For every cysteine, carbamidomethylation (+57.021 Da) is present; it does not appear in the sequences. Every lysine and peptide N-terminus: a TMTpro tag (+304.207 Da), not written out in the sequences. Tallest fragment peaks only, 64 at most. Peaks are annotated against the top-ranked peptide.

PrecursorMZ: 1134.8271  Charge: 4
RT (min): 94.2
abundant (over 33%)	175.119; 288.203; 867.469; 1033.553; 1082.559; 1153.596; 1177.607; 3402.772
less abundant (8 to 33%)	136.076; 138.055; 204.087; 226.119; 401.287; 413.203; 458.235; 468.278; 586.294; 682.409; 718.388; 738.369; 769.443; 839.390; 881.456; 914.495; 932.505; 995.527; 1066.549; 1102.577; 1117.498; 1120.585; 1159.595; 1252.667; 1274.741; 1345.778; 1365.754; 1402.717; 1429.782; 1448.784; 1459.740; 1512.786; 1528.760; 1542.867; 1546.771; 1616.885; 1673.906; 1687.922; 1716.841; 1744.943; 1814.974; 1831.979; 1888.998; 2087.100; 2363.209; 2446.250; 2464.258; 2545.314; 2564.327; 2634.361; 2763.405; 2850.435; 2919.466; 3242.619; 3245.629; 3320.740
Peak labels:
- immonium Y, 136.076
- y1+, 175.119
- int PQ, 226.119
- int PLSD, 413.203
- y4+, 458.235
- b1+, 468.278
- y5+, 586.294
- b3+, 682.409
- b4+, 769.443
- y8+, 867.469
- b5-H2O+, 914.495
- b5+, 932.505
- y9+, 995.527
- b6+, 1033.553
- y10+, 1082.559
- b7-H2O+, 1102.577
- b7+, 1120.585
- y11+, 1153.596
- b8-H2O+, 1159.595
- b8+, 1177.607
- y12+, 1252.667
- y13+, 1365.754
- b10+, 1402.717
- y14-CH4SO+, 1448.784
- b11+, 1459.740
- y14+, 1512.786
- b12-H2O+, 1528.760
- b12+, 1546.771
- y23-NH3+, 2464.258
- y31-NH3+, 3245.629
Best hit: YTLSYTSGPQGSPLSDPDIQITGNNIM[Oxidation]LVASQPALQGPER
Confidence: very strong
PTMs: oxidation on M27; Elemental formula: C191[13C]7H316N50[15N]2O67S; Monoisotopic mass: 4535.2815 Da; Error: -0.5 ppm; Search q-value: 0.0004; Organism: Rattus norvegicus

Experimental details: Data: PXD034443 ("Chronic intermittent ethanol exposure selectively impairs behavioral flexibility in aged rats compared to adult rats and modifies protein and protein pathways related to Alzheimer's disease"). The sample derives from Rattus norvegicus. enzyme=trypsin. Which instrument? Q Exactive HF.